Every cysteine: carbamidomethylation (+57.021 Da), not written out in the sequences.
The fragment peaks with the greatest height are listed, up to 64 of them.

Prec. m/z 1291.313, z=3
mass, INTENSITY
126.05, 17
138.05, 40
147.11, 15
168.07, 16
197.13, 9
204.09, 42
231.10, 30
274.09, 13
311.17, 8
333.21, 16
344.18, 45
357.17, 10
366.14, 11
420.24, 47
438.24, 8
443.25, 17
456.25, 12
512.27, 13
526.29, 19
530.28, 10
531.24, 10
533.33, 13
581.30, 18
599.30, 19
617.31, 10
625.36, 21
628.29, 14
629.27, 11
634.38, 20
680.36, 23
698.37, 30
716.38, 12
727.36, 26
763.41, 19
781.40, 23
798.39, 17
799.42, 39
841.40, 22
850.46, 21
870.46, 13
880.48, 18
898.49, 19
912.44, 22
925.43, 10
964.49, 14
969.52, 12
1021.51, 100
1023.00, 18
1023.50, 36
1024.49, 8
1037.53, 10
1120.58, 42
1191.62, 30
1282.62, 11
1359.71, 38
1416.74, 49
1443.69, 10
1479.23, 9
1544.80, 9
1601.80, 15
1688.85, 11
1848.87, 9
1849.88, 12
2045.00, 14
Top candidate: TELVSSVTVAPVTSENVNPVCSGGAGPAAVGNSETLSSVK, very strong
Backbone bonds with an ion: 24 of 39
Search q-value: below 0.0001
Order not fixed by the main ion series: T1-E2, T8-N18, P19-V20, G24-A25, P27-A28, S38-V39
Assignments:
y1: 147.11
int PV: 197.13
b2: 231.10
int VNP: 311.17
y3: 333.21
b3: 344.18
y4: 420.24
b4: 443.25
b5-H2O: 512.27
b5: 530.28
y5: 533.33
b6-H2O: 599.30
b6: 617.31
int PVTSEN: 628.29
y6: 634.38
y14²⁺: 680.36
b7-H2O: 698.37
b7: 716.38
y7: 763.41
b8-H2O: 799.42
y8: 850.46
b9-H2O: 898.49
y9: 964.49
b10-H2O: 969.52
y10: 1021.51
y22²⁺: 1023.00
y22²⁺ M+1: 1023.50
y11: 1120.58
y12: 1191.62
y14: 1359.71
y15: 1416.74
y17: 1544.80
y18: 1601.80
y19: 1688.85
y20: 1848.87
y20 M+1: 1849.88
y22: 2045.00

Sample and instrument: The sample material stems from Mus musculus. Protease for the digest: trypsin.